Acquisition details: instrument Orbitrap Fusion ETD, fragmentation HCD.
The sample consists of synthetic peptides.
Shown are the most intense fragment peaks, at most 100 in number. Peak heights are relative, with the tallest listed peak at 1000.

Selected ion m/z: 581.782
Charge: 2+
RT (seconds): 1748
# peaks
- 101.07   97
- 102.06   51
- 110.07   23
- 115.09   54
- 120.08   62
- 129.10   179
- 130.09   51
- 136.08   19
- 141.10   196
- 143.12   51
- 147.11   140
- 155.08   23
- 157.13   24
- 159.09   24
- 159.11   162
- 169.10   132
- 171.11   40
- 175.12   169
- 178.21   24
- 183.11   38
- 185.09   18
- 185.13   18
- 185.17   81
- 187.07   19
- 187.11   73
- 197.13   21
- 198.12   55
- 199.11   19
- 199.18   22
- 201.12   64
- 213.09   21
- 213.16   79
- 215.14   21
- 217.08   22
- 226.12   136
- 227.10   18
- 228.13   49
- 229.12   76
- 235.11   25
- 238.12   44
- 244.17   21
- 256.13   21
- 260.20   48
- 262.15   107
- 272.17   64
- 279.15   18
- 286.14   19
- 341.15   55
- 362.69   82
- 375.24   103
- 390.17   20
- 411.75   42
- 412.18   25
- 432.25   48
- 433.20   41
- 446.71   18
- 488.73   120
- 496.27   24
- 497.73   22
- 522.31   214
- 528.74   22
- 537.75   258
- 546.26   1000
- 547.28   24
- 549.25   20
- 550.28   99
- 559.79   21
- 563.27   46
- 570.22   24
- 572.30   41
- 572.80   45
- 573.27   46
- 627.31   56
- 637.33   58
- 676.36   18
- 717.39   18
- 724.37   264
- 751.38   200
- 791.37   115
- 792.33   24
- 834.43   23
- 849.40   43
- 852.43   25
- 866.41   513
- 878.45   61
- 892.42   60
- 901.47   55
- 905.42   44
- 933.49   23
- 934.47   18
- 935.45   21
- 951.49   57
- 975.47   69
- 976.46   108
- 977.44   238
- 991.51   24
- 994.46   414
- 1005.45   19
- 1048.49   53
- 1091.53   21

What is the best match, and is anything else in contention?
APQDNDFLSR
Estimated probability: 99%

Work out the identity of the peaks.
- 101.07: imm. Q
- 120.08: imm. F
- 141.10: a2
- 169.10: b2
- 175.12: y1
- 183.11: internal LS-H2O
- 198.12: internal PQ-CO
- 201.12: internal LS
- 226.12: internal PQ
- 262.15: y2
- 279.15: b3-H2O
- 341.15: internal PQD
- 375.24: y3
- 412.18: b4
- 488.73: y8-H2O²⁺
- 497.73: y8²⁺
- 522.31: y4
- 537.75: y9-NH3²⁺
- 546.26: y9²⁺
- 570.22: internal PQDND
- 573.27: p-NH3²⁺
- 637.33: y5
- 751.38: y6
- 866.41: y7
- 977.44: y8-NH3
- 994.46: y8
- 1091.53: y9